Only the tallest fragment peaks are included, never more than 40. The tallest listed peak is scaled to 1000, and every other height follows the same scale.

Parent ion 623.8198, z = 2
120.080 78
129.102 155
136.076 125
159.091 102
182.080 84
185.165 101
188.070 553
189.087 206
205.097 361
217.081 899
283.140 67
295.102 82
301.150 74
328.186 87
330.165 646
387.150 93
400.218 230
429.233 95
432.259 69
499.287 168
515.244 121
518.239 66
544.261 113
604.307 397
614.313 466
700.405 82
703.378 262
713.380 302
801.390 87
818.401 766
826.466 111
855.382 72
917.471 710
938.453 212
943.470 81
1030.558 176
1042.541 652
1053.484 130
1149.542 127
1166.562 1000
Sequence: SEIVDVGDKVW 0.99
Calculated monoisotopic mass: 1245.6241 Da | Mass error: +0.7 ppm | Backbone bonds with an ion: 8 of 10 | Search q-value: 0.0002 | Protein's organism: Homo sapiens | Neutral mass: 1245.625 Da
Ion assignments: 205.10 (y1), 432.26 (y3), 604.31 (y5), 703.38 (y6), 818.40 (y7), 917.47 (y8), 1030.56 (y9), 217.08 (b2), 330.17 (b3), 429.23 (b4), 544.26 (b5), 943.47 (b9), 1042.54 (b10), 189.09 (a2), 301.15 (int(GDK)), 328.19 (int(IVD)), 387.15 (int(DVGD)), 400.22 (int(VGDK)), 159.09 (imm(W))

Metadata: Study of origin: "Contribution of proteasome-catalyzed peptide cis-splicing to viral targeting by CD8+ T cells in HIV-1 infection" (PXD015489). The sample analysed here came from Homo sapiens. Recorded for this sample: strain: C8166; material: T cell line cells; treatment: HIV-1 IIIB infection; extract: HLA class I-bound peptides (W6/32 immunoprecipitation). The peptides were analyzed without enzymatic digestion. Data were collected on Orbitrap Fusion Lumos.